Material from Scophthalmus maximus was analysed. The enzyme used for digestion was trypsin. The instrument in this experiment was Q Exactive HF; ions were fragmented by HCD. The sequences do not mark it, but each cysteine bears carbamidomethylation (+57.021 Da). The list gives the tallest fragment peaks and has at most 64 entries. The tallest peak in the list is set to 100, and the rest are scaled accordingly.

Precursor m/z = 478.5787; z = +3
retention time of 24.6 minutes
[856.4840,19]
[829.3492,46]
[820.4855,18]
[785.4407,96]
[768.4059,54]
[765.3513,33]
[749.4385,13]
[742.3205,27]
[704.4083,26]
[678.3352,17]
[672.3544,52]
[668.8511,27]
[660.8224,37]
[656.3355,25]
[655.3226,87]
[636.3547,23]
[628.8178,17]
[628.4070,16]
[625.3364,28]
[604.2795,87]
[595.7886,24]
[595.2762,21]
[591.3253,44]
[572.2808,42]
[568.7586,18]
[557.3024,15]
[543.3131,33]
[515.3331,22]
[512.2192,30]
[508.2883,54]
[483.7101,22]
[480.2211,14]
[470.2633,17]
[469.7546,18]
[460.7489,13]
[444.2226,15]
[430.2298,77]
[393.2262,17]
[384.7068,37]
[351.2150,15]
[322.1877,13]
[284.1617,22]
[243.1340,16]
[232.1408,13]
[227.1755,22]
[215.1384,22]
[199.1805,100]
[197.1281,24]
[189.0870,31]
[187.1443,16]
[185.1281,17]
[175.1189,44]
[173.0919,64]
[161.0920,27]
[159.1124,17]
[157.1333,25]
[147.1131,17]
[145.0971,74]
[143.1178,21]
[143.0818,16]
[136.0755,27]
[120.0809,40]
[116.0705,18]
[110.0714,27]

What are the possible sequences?
IIALGHSGFTM(ox)DR (0.99)

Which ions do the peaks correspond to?
m/z 199.1805: a(2)+
m/z 604.2795: y(11)++
m/z 829.3492: y(7)+
m/z 175.1189: y(1)+
m/z 572.2808: y(11)-CH4SO++
m/z 120.0809: Imm-F
m/z 660.8224: y(12)++
m/z 765.3513: y(7)-CH4SO+
m/z 512.2192: y(9)++
m/z 110.0714: Imm-H
m/z 742.3205: y(6)+
m/z 483.7101: y(8)++
m/z 227.1755: b(2)+
m/z 595.2762: y(11)-H2O++
m/z 568.7586: y(10)++
m/z 480.2211: y(9)-CH4SO++
Likely co-fragmented peptide: TALEIPGEK, 2+, precursor 479.27. Ions: y(1)+ 147.1131, b(2)+ 173.0919, y(4)+ 430.2298, y(5)+ 543.3131, y(6)+ 672.3544, y(7)+ 785.4407